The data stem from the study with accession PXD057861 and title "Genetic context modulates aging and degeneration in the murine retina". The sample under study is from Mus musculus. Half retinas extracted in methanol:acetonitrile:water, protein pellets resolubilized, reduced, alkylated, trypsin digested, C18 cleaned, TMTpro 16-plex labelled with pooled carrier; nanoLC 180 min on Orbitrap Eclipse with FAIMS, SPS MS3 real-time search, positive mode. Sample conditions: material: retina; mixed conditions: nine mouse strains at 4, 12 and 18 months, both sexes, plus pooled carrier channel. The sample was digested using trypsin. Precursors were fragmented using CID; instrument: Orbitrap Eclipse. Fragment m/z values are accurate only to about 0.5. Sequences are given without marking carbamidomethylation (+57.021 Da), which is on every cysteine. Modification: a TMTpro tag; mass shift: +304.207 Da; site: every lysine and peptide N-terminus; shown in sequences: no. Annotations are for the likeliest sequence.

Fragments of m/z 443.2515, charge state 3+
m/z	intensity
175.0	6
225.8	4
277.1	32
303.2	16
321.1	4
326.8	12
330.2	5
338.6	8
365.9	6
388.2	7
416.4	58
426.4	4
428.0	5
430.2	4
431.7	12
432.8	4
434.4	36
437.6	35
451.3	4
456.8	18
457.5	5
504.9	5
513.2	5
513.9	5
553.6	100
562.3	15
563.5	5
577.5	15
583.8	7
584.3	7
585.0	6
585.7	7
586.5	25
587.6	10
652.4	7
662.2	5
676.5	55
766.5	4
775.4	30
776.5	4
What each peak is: 303.2: y2, 416.4: y3, 553.6: y4, 277.1: y4²⁺, 652.4: y5, 326.8: y5²⁺, 766.5: y6, 434.4: b1, 562.3: b2, 676.5: b3, 775.4: b4, 388.2: b4²⁺, 456.8: b5²⁺, 577.5: b7²⁺, 437.6: precursor-H2O³⁺, 563.5: b2 13C, 776.5: b4 13C
Interpretation: EQNVHIQR
Reliability: very high, 99%
Modifications: only the fixed ones
Molecular formula: C50[13C]7H95N17[15N]2O17
Mass error: -0.2 ppm
Explained intensity: 75%
Backbone bonds with an ion: 7 of 7
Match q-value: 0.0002
Protein match: Liprin-alpha-2 (Ppfia2, Q8BSS9)
Measured neutral mass: 1326.733 Da
Order taken from the database: none